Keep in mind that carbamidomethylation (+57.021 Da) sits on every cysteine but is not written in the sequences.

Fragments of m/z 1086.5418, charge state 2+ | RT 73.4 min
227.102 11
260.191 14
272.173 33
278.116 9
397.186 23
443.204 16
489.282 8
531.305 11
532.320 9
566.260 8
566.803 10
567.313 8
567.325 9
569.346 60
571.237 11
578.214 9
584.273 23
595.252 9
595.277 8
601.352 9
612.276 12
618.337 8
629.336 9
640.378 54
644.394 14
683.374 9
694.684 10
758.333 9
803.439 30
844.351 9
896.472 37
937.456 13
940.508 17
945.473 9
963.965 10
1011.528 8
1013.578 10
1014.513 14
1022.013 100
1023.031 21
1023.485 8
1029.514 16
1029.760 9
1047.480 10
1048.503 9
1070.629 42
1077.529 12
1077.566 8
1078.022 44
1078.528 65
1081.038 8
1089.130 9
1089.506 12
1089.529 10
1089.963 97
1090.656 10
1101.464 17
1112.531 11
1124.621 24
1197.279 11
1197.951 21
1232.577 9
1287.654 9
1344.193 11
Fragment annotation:
272.173: y2
397.186: b4
443.204: internal-AHYA
569.346: y5
595.252: b6-NH3
612.276: b6
640.378: y6
758.333: b13-NH3(2+)
803.439: y7
940.508: y8
945.473: y16(2+)
1011.528: y9
1029.514: y18(2+)
1077.529: parent-H2O(2+)
1078.022: parent-NH3(2+)
1078.528: parent-NH3(2+)+i
1124.621: y10
1232.577: b11
Interpretation: NPANTNCYILAHYAPSIPR 99%
Modifications: only the fixed ones
Calculated monoisotopic mass: 2171.0582 Da
Error: +5.0 ppm
Neutral mass: 2171.069 Da
Peptide ends: one end was not made by the enzyme
Order not fixed by the main ion series: P2-A3, T5-N6, C7-I9, P15-I17, P18-R19

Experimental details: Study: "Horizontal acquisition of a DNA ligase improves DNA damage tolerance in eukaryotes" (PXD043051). Sampled organism(s): Adineta vaga. Experimental condition: material: whole animal soluble protein extract. Enzyme: trypsin. The experiment used timsTOF Pro as its mass spectrometer.